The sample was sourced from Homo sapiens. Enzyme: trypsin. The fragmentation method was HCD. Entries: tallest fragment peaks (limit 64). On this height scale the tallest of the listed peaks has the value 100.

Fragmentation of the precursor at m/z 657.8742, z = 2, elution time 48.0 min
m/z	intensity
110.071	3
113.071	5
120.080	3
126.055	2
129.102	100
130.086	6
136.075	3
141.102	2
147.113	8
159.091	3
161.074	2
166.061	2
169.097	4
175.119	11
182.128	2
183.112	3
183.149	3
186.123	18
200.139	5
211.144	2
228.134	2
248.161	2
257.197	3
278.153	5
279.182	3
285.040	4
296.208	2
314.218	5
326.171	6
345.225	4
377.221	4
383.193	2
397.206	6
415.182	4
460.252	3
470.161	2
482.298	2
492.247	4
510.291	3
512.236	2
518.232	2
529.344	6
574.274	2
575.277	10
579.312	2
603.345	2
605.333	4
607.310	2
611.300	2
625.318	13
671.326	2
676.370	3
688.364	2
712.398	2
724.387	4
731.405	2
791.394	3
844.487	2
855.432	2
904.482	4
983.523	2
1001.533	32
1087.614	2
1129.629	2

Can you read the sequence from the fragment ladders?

Given a precursor m/z of 657.8742 and a charge of 2+, the neutral mass equals 1313.734 Da.

We read the y series from the C-terminus, starting from water plus a proton (19.018):
y1 147.113: +128.095 = K
y2 278.153: +131.040 = M
y3 377.221: +99.068 = V
y4 492.247: +115.026 = D
y5 605.333: +113.086 = L/I
y6 676.370: +71.037 = A
y7 791.394: +115.024 = a gap consistent with D
y8 904.482: +113.088 = L/I
y9 1001.533: +97.051 = P
y10 1129.629: +128.096 = K
Spacing between the final y ion and MH+: 185.11 = a gap consistent with G + K

Series: b; read from: N-terminus; start: a proton (1.007):
b2 186.123: +185.116 = a gap consistent with G + K
b3 314.218: +128.095 = K

Partial sequence: <185.116>KPL<115.024>ALDVMK. Any L could be I.

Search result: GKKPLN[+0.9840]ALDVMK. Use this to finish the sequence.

Gap 185.116 -> GK (185.116)
Gap 115.024 -> N[+0.9840] (115.027)
The peptide's calculated mass is 1313.738 Da.

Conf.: 0.99
Peaks accounted for:
  129.10 y1-H2O
  130.09 y1-NH3
  147.11 y1
  169.10 b2-NH3
  186.12 b2
  278.15 y2
  296.21 b3-H2O
  314.22 b3
  326.17 internal-PLN[+0.9840]
  377.22 y3
  397.21 internal-PLN[+0.9840]A
  415.18 internal-N[+0.9840]ALD
  492.25 y4
  510.29 internal-PLN[+0.9840]AL
  605.33 y5
  625.32 internal-PLN[+0.9840]ALD
  676.37 y6
  791.39 y7
  904.48 y8
  983.52 y9-H2O
  1001.53 y9
  1129.63 y10